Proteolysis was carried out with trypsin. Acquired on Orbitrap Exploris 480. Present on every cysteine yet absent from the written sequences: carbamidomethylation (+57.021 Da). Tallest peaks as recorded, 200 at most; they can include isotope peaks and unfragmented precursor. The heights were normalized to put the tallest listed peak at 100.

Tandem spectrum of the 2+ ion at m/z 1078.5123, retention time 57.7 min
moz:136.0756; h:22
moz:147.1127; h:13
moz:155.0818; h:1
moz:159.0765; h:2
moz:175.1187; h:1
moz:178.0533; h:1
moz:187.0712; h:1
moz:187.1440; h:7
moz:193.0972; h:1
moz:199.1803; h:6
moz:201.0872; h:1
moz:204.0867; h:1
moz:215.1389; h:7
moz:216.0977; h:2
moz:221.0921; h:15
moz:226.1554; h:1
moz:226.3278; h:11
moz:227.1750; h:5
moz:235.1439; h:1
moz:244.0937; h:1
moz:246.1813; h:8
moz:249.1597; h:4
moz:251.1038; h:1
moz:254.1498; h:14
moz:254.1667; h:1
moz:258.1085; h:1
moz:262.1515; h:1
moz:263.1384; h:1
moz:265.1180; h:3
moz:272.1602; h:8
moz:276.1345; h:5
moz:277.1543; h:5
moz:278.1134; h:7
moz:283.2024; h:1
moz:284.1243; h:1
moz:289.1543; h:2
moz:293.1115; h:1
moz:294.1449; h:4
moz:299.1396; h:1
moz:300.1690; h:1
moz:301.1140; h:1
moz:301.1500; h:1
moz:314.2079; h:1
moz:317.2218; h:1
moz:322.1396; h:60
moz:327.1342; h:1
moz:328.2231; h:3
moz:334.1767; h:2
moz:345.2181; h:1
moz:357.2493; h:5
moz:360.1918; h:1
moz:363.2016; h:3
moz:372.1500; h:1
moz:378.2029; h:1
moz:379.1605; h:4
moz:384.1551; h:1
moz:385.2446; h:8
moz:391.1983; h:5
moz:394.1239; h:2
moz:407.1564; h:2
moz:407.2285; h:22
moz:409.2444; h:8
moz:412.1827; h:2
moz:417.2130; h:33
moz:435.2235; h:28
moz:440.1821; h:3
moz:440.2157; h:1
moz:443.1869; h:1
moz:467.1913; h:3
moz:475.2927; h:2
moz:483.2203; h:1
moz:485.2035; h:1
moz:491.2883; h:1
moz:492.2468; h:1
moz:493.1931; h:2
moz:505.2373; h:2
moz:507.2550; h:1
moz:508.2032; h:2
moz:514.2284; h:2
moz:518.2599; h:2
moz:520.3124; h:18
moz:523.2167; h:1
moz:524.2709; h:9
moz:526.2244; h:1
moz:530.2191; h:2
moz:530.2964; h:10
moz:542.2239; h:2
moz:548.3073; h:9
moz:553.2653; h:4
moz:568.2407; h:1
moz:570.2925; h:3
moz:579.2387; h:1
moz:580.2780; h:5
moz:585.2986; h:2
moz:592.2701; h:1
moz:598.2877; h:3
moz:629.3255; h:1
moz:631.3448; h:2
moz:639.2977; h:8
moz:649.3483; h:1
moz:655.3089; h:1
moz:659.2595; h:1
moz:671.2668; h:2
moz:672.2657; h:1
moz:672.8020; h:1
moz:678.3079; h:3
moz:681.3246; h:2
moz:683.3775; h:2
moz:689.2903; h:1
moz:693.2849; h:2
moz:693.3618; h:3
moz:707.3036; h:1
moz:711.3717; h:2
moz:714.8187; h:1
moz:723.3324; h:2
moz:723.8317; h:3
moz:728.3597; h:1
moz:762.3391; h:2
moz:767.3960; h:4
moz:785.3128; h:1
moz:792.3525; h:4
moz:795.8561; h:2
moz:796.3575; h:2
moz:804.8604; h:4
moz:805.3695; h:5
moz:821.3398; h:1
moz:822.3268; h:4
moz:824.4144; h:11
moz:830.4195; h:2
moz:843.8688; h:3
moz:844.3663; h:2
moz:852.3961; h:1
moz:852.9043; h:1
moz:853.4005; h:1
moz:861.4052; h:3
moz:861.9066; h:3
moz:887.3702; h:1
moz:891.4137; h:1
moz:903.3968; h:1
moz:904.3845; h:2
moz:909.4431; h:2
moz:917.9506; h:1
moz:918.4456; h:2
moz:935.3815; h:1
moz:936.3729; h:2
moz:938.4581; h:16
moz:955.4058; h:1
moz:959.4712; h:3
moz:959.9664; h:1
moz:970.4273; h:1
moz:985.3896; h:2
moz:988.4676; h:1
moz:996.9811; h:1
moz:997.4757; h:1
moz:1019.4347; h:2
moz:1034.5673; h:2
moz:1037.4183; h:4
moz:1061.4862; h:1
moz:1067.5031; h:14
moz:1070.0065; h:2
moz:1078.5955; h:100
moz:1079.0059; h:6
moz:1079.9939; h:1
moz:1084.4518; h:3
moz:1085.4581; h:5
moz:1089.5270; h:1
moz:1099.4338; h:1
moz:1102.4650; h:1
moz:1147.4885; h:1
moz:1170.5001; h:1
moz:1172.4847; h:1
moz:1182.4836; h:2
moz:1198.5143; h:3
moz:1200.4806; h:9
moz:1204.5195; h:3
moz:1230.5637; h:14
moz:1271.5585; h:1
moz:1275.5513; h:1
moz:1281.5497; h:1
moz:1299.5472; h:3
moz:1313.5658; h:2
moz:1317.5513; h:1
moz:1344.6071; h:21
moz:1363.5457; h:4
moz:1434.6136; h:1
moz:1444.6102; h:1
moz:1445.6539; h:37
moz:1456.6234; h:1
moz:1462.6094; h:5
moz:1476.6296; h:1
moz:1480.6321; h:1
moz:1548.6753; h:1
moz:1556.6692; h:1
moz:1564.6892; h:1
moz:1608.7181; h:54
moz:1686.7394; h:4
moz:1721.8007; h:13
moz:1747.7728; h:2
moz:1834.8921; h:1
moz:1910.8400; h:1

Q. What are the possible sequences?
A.
#1 YGTLIYTNYENGKDDYVK (confident, 99%)

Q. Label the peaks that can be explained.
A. 136.0756: imm Y | 147.1127: y1+ | 159.0765: int. GT | 187.1440: int. TL-CO | 193.0972: a2+ | 199.1803: int. LI-CO | 215.1389: int. TL | 216.0977: int. TN | 221.0921: b2+ | 227.1750: int. LI | 235.1439: int. YV-CO | 244.0937: int. EN | 246.1813: y2+ | 249.1597: int. IY-CO | 254.1498: int. GTL-H2O | 263.1384: int. YV | 265.1180: int. YT | 272.1602: int. GTL | 277.1543: int. IY | 278.1134: int. NY | 293.1115: int. YE | 294.1449: a3+ | 300.1690: int. NGK | 301.1140: int. ENG | 301.1500: int. GKD | 322.1396: b3+ | 328.2231: int. TLI | 360.1918: int. IYT-H2O | 378.2029: int. IYT | 379.1605: int. YTN | 385.2446: int. GTLI | 394.1239: int. DDY | 407.1564: int. NYE | 407.2285: a4+ | 409.2444: y3+ | 417.2130: b4-H2O+ | 435.2235: b4+ | 491.2883: int. TLIY | 492.2468: int. IYTN | 493.1931: int. DDYV | 508.2032: int. TNYE | 520.3124: a5+ | 524.2709: y4+ | 530.2964: b5-H2O+ | 542.2239: int. YTNY | 548.3073: b5+ | 639.2977: y5+ | 672.8020: y11++ | 683.3775: a6+ | 693.3618: b6-H2O+ | 711.3717: b6+ | 714.8187: y12-NH3++ | 723.3324: y12++ | 723.8317: y12++ iso1 | 767.3960: y6+ | 795.8561: y13-H2O++ | 796.3575: y13-H2O++ iso1 | 804.8604: y13++ | 805.3695: y13++ iso1 | 824.4144: y7+ | 852.3961: y14-H2O++ | 852.9043: y14-H2O++ iso1 | 853.4005: y14-H2O++ iso2 | 861.4052: y14++ | 861.9066: y14++ iso1 | 909.4431: b8-NH3+ | 917.9506: y15++ | 918.4456: y15++ iso1 | 938.4581: y8+ | 959.4712: y16-H2O++ | 959.9664: y16-H2O++ iso1 | 988.4676: y17-NH3++ | 996.9811: y17++ | 997.4757: y17++ iso1 | 1067.5031: y9+ | 1070.0065: p-NH3++ | 1089.5270: b9+ | 1230.5637: y10+ | 1344.6071: y11+ | 1445.6539: y12+ | 1608.7181: y13+ | 1721.8007: y14+ | 1747.7728: b15+ | 1834.8921: y15+ | 1910.8400: b16+

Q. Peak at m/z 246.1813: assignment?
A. At m/z 246.1813 the ion is y2+, which denotes the last 2 residues (VK), charge 1+.

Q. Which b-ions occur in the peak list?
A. b2, b3, b4, b5, b6, b9, b15 and b16.